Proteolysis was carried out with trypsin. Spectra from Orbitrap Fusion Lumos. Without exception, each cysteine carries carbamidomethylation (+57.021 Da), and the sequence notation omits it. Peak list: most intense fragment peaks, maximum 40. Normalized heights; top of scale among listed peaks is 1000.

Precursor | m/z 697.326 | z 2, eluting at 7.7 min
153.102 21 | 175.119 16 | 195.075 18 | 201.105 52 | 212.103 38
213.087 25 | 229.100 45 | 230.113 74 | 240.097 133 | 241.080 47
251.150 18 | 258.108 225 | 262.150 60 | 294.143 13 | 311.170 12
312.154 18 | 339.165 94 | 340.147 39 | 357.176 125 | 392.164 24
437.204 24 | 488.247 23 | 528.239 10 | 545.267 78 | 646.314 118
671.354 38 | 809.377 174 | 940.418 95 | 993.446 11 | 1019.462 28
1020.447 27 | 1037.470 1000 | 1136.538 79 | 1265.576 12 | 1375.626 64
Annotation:
- 175.119: y1
- 262.150: y2
- 488.247: y4
- 545.267: y5
- 646.314: y6
- 809.377: y7
- 940.418: y8
- 1037.470: y9
- 1136.538: y10
- 1265.576: y11
- 258.108: b2
- 357.176: b3
- 528.239: y5-NH3
- 1019.462: y9-H2O
- 1020.447: y9-NH3
- 240.097: b2-H2O
- 241.080: b2-NH3
- 339.165: b3-H2O
- 340.147: b3-NH3
- 437.204: b4-NH3
- 230.113: a2
- 201.105: PM-CO internal
- 229.100: PM internal
- 392.164: PMY internal
Call: QEVPMYTGPESR
How sure: near certain, 98%
Mods: none
Chemical formula: C59H92N16O21S
Theoretical neutral mass: 1392.6344 Da
Intensity explained: 90%
Backbone bonds with an ion: 10 of 11
Precursor neutral mass: 1392.637 Da
Residues whose order the peaks leave open: P9-E10